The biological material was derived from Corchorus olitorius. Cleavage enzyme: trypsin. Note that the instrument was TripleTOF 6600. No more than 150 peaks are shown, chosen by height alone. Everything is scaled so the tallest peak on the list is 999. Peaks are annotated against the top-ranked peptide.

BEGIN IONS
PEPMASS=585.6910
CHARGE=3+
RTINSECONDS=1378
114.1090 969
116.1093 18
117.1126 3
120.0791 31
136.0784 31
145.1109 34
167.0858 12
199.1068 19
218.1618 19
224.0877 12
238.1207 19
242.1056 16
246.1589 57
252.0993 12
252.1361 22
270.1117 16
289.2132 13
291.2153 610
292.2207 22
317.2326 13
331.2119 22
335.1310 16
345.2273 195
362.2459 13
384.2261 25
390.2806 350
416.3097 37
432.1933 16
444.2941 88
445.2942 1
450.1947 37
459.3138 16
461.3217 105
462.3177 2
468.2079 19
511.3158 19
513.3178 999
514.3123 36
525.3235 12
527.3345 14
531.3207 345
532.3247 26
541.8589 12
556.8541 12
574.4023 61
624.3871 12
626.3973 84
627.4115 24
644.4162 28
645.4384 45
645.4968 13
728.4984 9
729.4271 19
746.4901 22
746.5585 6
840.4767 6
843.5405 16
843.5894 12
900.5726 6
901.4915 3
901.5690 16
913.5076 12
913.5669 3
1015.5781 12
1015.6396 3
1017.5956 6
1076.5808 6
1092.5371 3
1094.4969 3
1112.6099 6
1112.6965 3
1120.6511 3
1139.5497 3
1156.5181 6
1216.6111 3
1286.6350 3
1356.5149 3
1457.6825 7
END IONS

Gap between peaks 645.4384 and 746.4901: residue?
gap=101.0517; residue=threonine (T); residue mass=101.0477

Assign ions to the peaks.
reporter at 114.1090, reporter at 116.1093, reporter at 117.1126, cleaved tag at 145.1109, internal PT at 199.1068, a1 at 218.1618, b1 at 246.1589, y1 at 291.2153, y1 isotope at 292.2207, a2 at 317.2326, b2 at 345.2273, y2 at 390.2806, b3 at 444.2941, b3 isotope at 445.2942, y3 at 461.3217, b4-H2O at 513.3178, b4 at 531.3207, b4 isotope at 532.3247, y4 at 574.4023, b5-H2O at 626.3973, b5 at 644.4162, y5 at 645.4384, y6 at 746.4901, y7 at 843.5405, y8 at 900.5726

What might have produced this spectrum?
(itraq4)-TVVSIPNGPTALAVK(itraq4)
Match probability: 99%

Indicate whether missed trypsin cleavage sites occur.
No, none.

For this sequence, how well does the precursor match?
The error is -1.9 ppm, given a calculated m/z of 585.6921.

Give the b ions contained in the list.
b1, b2, b3, b4 and b5.

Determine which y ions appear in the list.
y1, y2, y3, y4, y5, y6, y7 and y8.